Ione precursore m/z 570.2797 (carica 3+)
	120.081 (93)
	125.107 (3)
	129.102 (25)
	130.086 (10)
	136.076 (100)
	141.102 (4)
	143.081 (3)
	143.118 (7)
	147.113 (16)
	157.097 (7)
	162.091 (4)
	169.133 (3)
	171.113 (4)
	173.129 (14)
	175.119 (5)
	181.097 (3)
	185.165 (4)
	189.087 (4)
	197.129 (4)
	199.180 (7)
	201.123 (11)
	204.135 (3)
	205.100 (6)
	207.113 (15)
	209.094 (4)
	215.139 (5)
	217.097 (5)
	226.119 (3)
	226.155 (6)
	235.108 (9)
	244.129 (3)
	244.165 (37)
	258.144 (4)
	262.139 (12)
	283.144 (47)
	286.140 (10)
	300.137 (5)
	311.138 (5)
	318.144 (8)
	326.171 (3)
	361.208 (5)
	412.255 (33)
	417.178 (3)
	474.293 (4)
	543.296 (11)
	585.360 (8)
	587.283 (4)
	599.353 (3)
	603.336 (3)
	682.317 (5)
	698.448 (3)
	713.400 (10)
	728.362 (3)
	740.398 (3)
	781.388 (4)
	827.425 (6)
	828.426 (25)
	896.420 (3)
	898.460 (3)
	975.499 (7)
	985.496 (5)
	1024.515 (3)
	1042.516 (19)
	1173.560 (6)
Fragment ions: y1 +K at 147.11, y2 +D at 262.14, y3 +V at 361.21, y4 +L at 474.29, y5 +E at 603.34, y6 +H at 740.40, y7 +S at 827.43, y8 +A at 898.46, y9 +S at 985.50, y10 +G at 1042.52, y11 +M at 1173.56, y11++ at 587.28, b2 +LS at 201.12, y1-H2O at 129.10, y1-NH3 at 130.09, y2-H2O at 244.13, y10-H2O at 1024.52, a2 at 173.13, imm(F) at 120.08
Assignment: LSFSTMGSASHELVDK, probability 0.99
Share of listed intensity explained: 35%; Precursor neutral mass: 1707.817 Da; Peptide ends: one end was not made by the enzyme

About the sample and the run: Conditions of this sample: organism: Clostridium kluyveri-dominated enrichment culture; material: cell pellet; medium: mineral medium. Proteins were digested with trypsin. Instrument: Q Exactive (fragmentation by HCD).